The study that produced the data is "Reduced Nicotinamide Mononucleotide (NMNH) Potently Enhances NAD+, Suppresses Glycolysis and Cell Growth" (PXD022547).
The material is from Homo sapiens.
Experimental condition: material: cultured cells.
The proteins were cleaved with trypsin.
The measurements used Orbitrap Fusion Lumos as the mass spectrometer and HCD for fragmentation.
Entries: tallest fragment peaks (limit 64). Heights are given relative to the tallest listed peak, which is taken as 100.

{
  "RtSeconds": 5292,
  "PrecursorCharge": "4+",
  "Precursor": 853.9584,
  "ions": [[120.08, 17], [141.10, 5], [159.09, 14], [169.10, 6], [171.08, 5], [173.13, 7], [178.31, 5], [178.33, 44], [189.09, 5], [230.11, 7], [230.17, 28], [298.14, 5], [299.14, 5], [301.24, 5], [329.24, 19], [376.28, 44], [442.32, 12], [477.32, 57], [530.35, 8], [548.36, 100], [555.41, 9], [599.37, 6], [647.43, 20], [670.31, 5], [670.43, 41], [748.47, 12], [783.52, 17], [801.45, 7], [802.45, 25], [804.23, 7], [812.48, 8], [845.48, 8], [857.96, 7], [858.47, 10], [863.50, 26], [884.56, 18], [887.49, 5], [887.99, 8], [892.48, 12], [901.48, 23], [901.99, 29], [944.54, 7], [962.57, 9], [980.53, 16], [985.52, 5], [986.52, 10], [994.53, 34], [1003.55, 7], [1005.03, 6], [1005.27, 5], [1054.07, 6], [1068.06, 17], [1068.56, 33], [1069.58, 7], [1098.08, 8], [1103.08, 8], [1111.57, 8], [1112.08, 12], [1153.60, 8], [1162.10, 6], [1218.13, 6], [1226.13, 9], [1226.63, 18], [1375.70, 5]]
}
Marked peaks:
imm. F: 120.08
imm. W: 159.09
ST-H2O internal: 171.08
ST internal: 189.09
TQ internal: 230.11
tag ion: 230.17
a1: 301.24
b1: 329.24
y1: 376.28
b2: 442.32
y2: 477.32
y3-H2O: 530.35
y3: 548.36
b3: 555.41
y4: 647.43
b4: 670.43
y5: 748.47
b5: 783.52
b13^2+: 857.96
b13^2+ isotope: 858.47
y6: 863.50
b6: 884.56
b14-H2O^2+: 892.48
b14^2+: 901.48
b14^2+ isotope: 901.99
y7: 962.57
b15-H2O^2+: 985.52
b15^2+: 994.53
b16^2+: 1068.06
b16^2+ isotope: 1068.56
b17^2+: 1111.57
b17^2+ isotope: 1112.08
b18^2+: 1162.10
b19^2+: 1226.13
b19^2+ isotope: 1226.63
Leading candidate: (+229.16)-VILDLTPNYRGENSWFSTQVDTVATK(+229.16)
How sure: almost certain, 99%
Could also be: none
Formula: C148[13C]8H244N36[15N]2O47
Calculated monoisotopic mass: 3411.8080 Da
Mass error: -1.0 ppm
Bonds covered: 19 of 25
From protein: Amino acid transporter heavy chain SLC3A2 (SLC3A2, P08195)
Protein positions: 304-329
Observed mass: 3411.804 Da
Order not shown by the fragments: P7-N13